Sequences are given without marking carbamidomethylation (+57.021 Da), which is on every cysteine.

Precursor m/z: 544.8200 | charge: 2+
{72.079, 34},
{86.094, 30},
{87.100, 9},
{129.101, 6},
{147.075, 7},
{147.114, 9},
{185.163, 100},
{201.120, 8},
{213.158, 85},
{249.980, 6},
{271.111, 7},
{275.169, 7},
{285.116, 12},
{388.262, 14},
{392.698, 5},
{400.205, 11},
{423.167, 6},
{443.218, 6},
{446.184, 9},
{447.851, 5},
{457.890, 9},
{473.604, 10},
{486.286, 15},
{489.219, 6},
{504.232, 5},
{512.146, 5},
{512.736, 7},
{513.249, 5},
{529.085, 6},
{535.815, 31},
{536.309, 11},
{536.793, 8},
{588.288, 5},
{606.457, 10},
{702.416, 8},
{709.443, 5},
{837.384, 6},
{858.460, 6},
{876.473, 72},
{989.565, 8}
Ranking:
1. VLSSNTVLQK - 99%
Mods: none | Calculated monoisotopic mass: 1087.6237 Da | From protein: Single-stranded DNA binding protein Ssb-like OB fold domain-containing protein (L484_012156, W9R7A6) | Residues: 44-53 | Precursor neutral mass: 1087.625 Da
Marked peaks:
* 147.114 = y(1)
* 275.169 = y(2)
* 388.262 = y(3)
* 702.416 = y(6)
* 876.473 = y(8)
* 989.565 = y(9)
* 213.158 = b(2)
* 129.101 = y(1)-H2O
* 858.460 = y(8)-H2O
* 486.286 = y(9)-H2O(2+)
* 185.163 = a(2)
* 535.815 = precursor-H2O(2+)
* 536.309 = precursor-NH3(2+)
* 72.079 = imm V
* 86.094 = imm L/I

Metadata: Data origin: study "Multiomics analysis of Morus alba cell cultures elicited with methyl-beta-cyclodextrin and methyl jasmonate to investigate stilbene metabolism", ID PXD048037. The origin of the sample is Morus alba. Digested with trypsin. Acquisition: CID on 6550 iFunnel Q-TOF LC/MS.